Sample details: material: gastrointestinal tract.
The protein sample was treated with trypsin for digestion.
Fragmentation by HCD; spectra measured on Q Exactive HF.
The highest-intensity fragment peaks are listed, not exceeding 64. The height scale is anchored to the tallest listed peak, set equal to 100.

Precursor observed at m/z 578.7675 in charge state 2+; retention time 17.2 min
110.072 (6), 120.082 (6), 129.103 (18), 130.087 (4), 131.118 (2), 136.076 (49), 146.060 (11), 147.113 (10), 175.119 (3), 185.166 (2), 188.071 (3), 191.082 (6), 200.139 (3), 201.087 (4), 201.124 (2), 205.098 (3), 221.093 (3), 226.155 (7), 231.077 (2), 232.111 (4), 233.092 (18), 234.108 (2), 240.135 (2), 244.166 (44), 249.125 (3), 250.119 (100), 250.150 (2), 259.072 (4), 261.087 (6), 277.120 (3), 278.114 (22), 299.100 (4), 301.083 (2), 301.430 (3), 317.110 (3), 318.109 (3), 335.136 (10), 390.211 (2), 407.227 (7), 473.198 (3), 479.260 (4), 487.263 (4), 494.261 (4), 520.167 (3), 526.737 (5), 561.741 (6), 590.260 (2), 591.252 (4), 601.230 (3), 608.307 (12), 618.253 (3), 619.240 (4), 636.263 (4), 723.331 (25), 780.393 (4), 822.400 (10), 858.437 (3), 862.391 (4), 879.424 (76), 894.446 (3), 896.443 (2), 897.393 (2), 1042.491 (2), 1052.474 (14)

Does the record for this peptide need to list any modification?
No, none to report.

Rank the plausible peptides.
NYGVDNSYPK
ID confidence: secure, 99%

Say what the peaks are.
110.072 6 ?
120.082 6 ?
129.103 18 y1-H2O
130.087 4 y1-NH3
131.118 2 ?
136.076 49 imm(Y)
146.060 11 ?
147.113 10 y1
175.119 3 ?
185.166 2 ?
188.071 3 ?
191.082 6 ?
200.139 3 ?
201.087 4 ?
201.124 2 ?
205.098 3 ?
221.093 3 internal YG
226.155 7 y2-H2O
231.077 2 ?
232.111 4 ?
233.092 18 ?
234.108 2 ?
240.135 2 ?
244.166 44 y2
249.125 3 ?
250.119 100 a2
250.150 2 ?
259.072 4 ?
261.087 6 b2-NH3
277.120 3 ?
278.114 22 b2
299.100 4 internal DNS-H2O
301.083 2 ?
301.430 3 ?
317.110 3 internal DNS
318.109 3 b3-NH3
335.136 10 b3
390.211 2 ?
407.227 7 y3
473.198 3 ?
479.260 4 ?
487.263 4 ?
494.261 4 y4
520.167 3 ?
526.737 5 ?
561.741 6 ?
590.260 2 ?
591.252 4 ?
601.230 3 ?
608.307 12 y5
618.253 3 ?
619.240 4 ?
636.263 4 ?
723.331 25 y6
780.393 4 ?
822.400 10 y7
858.437 3 ?
862.391 4 y8-NH3
879.424 76 y8
894.446 3 ?
896.443 2 ?
897.393 2 ?
1042.491 2 y9
1052.474 14 ?

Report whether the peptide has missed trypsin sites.
Zero.

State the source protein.
Phosphoglucomutase-2 (pgm2, Q6NYE3), residues 498 to 507.

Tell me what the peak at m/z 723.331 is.
mz=723.331; ion=y6; description=the last 6 residues (DNSYPK), charge 1+

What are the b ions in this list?
b2 and b3.